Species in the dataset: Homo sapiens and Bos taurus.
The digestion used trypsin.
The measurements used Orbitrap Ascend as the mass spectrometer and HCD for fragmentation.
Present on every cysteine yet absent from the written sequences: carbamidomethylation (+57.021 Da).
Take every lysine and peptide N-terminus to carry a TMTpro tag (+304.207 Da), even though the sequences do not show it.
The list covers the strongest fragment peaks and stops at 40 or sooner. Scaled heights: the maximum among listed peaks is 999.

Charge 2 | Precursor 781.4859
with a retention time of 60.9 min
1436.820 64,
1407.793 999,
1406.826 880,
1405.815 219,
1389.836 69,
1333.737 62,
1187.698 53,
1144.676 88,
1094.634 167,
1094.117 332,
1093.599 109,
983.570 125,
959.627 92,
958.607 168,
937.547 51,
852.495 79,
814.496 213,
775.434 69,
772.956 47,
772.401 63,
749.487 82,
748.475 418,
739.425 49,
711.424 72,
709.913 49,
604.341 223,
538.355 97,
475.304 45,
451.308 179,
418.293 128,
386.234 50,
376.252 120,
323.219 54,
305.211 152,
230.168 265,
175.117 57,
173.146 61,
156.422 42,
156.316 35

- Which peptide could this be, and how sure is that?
  LGEPIPISK
Probability correct: 0.95
Competing matches: n/a

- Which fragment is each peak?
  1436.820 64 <?>,
1407.793 999 <?>,
1406.826 880 <?>,
1405.815 219 <?>,
1389.836 69 <?>,
1333.737 62 <?>,
1187.698 53 <?>,
1144.676 88 <y8>,
1094.634 167 <?>,
1094.117 332 <?>,
1093.599 109 <?>,
983.570 125 <?>,
959.627 92 <?>,
958.607 168 <y6>,
937.547 51 <?>,
852.495 79 <?>,
814.496 213 <b5>,
775.434 69 <?>,
772.956 47 <parent-NH3(2+)>,
772.401 63 <?>,
749.487 82 <?>,
748.475 418 <y4>,
739.425 49 <?>,
711.424 72 <?>,
709.913 49 <?>,
604.341 223 <?>,
538.355 97 <y2>,
475.304 45 <?>,
451.308 179 <y1>,
418.293 128 <b1>,
386.234 50 <?>,
376.252 120 <?>,
323.219 54 <?>,
305.211 152 <intact tag>,
230.168 265 <?>,
175.117 57 <?>,
173.146 61 <?>,
156.422 42 <?>,
156.316 35 <?>

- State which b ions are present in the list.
  b1 and b5.

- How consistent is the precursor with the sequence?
  Theory gives m/z 781.4941; the error is then -10.5 ppm.

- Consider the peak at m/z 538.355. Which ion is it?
  The m/z 538.355 peak is y2, meaning the last 2 residues (SK), charge 1+.

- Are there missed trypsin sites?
  No.